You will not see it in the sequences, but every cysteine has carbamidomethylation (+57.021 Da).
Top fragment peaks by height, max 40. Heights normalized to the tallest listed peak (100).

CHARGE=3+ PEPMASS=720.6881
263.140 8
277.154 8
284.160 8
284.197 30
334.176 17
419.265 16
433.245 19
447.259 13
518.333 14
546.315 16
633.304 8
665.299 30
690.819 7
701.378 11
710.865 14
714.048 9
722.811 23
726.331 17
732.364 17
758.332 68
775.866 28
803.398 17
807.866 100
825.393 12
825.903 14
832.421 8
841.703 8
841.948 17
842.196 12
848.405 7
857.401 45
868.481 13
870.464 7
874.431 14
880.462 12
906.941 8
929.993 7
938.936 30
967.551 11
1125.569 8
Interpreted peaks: y7 = 732.36 | y8 +A = 803.40 | y9 +A = 874.43 | y14^2+ = 665.30 | y15^2+ +D = 722.81 | y16^2+ +A = 758.33 | y17^2+ +V = 807.87 | y19^2+ +YV = 938.94 | b3 +LGL = 284.20 | b4 +Y = 447.26 | b18^2+ = 857.40 | y14-CH4SO^2+ = 633.30 | y15-CH4SO^2+ = 690.82 | y16-CH4SO^2+ = 726.33 | y17-CH4SO^2+ = 775.87 | b9-H2O = 870.46 | b18-H2O^2+ = 848.41 | a4 = 419.27 | int YV = 263.14 | int LY = 277.15 | int GLY = 334.18 | int GLYV = 433.25
Proposed sequence: LGLYVVADGM[Oxidation]GGHAAGEVASNR [0.85]
Molecular formula: C91H146N28O31S | Bond coverage: 10 of 21 | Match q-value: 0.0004 | Neutral mass: 2159.042 Da | Termini: one end was not made by the enzyme

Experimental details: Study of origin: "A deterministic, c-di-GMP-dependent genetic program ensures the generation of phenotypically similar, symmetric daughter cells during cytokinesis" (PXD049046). The biological source of the sample is Myxococcus xanthus. The sample: material: cells; treatment: biotin 100 µM and cephalexin 35 µg/ml; time: 4 h; medium: 1% CTT liquid medium; extract: streptavidin enrichment of biotinylated proteins, on-bead tryptic digest. Digest: trypsin. How were the spectra acquired? On Orbitrap Exploris 480, using HCD.